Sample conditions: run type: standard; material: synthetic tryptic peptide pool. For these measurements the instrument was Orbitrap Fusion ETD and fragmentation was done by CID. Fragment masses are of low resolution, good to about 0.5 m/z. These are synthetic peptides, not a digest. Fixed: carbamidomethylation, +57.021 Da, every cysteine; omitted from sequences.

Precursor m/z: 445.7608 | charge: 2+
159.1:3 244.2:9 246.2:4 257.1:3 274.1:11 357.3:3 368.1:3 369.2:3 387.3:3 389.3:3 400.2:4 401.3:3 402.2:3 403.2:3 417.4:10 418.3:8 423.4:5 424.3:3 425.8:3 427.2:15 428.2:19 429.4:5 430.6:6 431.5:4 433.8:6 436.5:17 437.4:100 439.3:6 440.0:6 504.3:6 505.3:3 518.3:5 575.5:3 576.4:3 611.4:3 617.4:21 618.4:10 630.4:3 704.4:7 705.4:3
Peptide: WSLFLPK
Estimated confidence: firm, 99%
Modified residues: none
Elemental formula: C46H67N9O9
Theoretical neutral mass: 889.5062 Da
Matched intensity: 28%
Backbone bonds with an ion: 5 of 6
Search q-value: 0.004
Precursor neutral mass: 889.507 Da
Cleavage: one end was not made by the enzyme
Order not fixed by the main ion series: P6-K7
Peak labels:
244.2  y2
357.3  y3
504.3  y4
617.4  y5
704.4  y6
274.1  b2
387.3  b3
246.2  a2
436.5  precursor-H2O++
618.4  y5 isotope
705.4  y6 isotope